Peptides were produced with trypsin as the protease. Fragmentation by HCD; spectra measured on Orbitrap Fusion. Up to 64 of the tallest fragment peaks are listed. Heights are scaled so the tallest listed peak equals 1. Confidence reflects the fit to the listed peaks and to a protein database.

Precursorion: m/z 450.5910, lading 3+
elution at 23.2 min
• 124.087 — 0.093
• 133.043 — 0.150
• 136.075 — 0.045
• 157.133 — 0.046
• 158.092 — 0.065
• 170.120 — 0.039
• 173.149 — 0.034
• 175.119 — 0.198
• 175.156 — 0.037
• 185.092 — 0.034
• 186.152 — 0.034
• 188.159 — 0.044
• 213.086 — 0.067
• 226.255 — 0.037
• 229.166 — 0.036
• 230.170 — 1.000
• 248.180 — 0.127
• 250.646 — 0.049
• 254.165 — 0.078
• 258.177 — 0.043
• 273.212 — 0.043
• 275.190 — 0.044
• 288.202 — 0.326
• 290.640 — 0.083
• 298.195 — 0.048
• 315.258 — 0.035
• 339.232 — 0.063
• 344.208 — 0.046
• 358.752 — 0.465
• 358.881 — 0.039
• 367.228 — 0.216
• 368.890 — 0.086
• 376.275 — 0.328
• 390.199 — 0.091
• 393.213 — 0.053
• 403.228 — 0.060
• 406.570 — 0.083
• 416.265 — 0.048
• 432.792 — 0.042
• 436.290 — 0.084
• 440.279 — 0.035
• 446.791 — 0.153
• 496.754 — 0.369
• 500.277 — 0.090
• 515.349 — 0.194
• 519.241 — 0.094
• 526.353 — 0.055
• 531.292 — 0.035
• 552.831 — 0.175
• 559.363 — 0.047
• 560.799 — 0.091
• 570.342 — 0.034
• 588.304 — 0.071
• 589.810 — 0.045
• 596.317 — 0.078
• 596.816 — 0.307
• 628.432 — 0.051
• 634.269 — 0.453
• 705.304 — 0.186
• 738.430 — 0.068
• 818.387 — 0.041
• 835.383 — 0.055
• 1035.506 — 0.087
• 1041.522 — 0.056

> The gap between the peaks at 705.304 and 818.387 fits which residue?
The two peaks differ by 113.083; this matches leucine or isoleucine (L/I), residue mass 113.084.

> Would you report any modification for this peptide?
Yes, namely a TMT 6/10/11-plex tag on the N-terminus, carbamidomethylation on C1 and a TMT 6/10/11-plex tag on K7.

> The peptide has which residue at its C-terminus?
K, lysine.

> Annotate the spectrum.
| m/z | ion |
|---|---|
| 230.17 | intact tag |
| 358.75 | y4^2 |
| 634.27 | b3 |
| 376.28 | y1 |
| 515.35 | y2-NH3 |
| 705.30 | b4 |
| 133.04 | immonium C(cam) |
| 519.24 | b2 |
| 390.20 | b1 |
| 628.43 | y3-NH3 |
| 416.27 | y5^2 |
| 258.18 | y2-NH3^2 |
| 818.39 | b5 |

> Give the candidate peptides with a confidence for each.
{"(tmt)-C(cam)EDALRK(tmt)": "confident"}

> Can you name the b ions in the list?
b1, b2, b3, b4 and b5.

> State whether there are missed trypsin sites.
1; cleavage was missed after R6.